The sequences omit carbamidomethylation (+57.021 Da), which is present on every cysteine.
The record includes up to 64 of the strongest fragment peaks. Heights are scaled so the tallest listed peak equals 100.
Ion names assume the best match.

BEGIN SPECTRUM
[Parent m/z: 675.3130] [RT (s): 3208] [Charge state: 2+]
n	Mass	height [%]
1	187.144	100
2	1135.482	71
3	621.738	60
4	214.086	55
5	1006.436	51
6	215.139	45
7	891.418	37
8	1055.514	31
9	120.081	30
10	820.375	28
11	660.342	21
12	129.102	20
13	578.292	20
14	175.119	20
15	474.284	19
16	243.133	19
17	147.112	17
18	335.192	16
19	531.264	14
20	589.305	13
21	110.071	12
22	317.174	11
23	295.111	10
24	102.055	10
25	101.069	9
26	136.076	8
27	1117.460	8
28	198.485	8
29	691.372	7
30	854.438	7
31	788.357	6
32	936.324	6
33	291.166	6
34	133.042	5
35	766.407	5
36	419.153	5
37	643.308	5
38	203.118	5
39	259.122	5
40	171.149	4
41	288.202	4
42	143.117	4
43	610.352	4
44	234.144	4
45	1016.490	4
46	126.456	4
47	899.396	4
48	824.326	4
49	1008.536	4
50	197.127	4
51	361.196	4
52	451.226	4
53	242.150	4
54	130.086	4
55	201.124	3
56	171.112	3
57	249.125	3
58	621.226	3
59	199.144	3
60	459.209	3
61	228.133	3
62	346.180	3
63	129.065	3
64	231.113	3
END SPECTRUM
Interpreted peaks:
- 175.119: y1 +R
- 361.196: y2 +W
- 474.284: y3 +L
- 589.305: y4 +D
- 660.342: y5 +A
- 820.375: y6 +C
- 891.418: y7 +A
- 1006.436: y8 +D
- 1135.482: y9 +E
- 215.139: b2 +TL
- 459.209: b4 +ED
- 643.308: y5-NH3
- 1117.460: y9-H2O
- 197.127: b2-H2O
- 187.144: a2
- 243.133: internal LE
- 102.055: imm E
- 133.042: imm C(cam)
Peptide call: TLEDACADLWR - near certain, 99%
Modifications: only the fixed ones
Precursor error: +2.4 ppm
Bonds covered: 9 of 10
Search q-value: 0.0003
Organism: Sordaria macrospora

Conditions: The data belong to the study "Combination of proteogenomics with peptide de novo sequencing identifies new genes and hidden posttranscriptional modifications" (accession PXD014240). Organism of origin: Sordaria macrospora. Conditions of this sample: strain: R19027 (wild type); genotype: wild type; genome: PRJNA391581; material: mycelium; time: 7 days; medium: BMM liquid medium; method: trypsin digestion, pH 8. Enzyme: trypsin.